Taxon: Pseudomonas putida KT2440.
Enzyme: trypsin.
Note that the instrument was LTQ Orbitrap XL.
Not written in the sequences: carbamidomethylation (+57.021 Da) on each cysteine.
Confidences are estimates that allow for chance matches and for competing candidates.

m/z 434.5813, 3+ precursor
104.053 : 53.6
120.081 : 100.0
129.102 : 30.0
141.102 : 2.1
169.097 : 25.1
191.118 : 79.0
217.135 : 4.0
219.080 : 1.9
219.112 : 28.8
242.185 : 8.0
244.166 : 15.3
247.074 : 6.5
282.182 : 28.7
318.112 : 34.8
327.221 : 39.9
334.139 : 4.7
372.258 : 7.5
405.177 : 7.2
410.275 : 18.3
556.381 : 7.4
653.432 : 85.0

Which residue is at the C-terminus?
Lysine (K).

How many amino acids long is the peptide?
It contains 12 residues.

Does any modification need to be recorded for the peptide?
No modifications to list.

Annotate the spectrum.
244.17: y(2) +PK, 372.26: y(3) +K, 556.38: y(5) +AI, 653.43: y(6) +P, 327.22: y(6)^2+, 219.11: b(2) +AF, 405.18: b(4) +AD, 129.10: y(1)-H2O, 191.12: a(2), 141.10: int(PA-CO), 169.10: int(PA), 219.08: int(DM-CO), 242.19: int(IK), 247.07: int(DM), 282.18: int(IPA), 318.11: int(ADM), 334.14: int(FAD), 410.28: int(PAIK), 104.05: M immonium, 120.08: F immonium

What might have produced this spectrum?
AFADMIPAIKPK
Estimated probability: 99%

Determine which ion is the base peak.
At m/z 120.081: F immonium, corresponding to the immonium ion of phenylalanine.